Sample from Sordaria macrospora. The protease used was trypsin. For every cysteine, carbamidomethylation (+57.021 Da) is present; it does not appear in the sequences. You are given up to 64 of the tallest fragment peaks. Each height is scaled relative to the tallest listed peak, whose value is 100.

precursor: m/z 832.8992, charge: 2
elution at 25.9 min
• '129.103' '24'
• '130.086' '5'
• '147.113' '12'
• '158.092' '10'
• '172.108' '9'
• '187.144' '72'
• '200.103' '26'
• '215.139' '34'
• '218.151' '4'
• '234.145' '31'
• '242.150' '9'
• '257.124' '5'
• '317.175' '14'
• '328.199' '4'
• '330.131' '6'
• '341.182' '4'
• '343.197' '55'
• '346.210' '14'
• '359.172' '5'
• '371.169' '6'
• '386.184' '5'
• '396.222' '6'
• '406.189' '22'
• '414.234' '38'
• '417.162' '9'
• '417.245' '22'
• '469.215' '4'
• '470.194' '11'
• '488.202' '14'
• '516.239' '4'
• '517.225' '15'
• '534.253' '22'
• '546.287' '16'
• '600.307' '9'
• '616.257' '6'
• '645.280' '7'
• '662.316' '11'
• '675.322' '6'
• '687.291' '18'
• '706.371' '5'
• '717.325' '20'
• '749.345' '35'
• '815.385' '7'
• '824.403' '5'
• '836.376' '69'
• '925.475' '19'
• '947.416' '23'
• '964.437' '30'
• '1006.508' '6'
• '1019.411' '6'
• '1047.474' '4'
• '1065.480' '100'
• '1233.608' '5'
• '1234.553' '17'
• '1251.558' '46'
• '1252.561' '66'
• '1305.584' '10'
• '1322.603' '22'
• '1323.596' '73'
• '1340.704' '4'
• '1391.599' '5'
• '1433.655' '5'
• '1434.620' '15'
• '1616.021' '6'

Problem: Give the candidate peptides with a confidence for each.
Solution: {"TLQAWTQSSQQGDSK": "99%"}

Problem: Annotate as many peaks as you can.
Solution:
y1-H2O	129.103
y1-NH3	130.086
y1	147.113
internal-QA-CO	172.108
a2	187.144
internal-QA	200.103
b2	215.139
y2	234.145
internal-LQ	242.150
internal-QQ	257.124
b3	343.197
internal-AWT	359.172
internal-QAW	386.184
b4-H2O	396.222
y4	406.189
b4	414.234
y5-H2O	516.239
y5-NH3	517.225
y5	534.253
b5	600.307
y6-NH3	645.280
y6	662.316
y13-NH3^2+	717.325
y7	749.345
y8	836.376
y9-NH3	947.416
y9	964.437
y10-H2O	1047.474
y10	1065.480
y11-NH3	1234.553
y11	1251.558
y11 M+1	1252.561
y12-NH3	1305.584
y12	1322.603
y13-NH3	1433.655

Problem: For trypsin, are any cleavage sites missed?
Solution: It has none.

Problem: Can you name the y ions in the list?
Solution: y1, y2, y4, y5, y6, y7, y8, y9, y10, y11 and y12.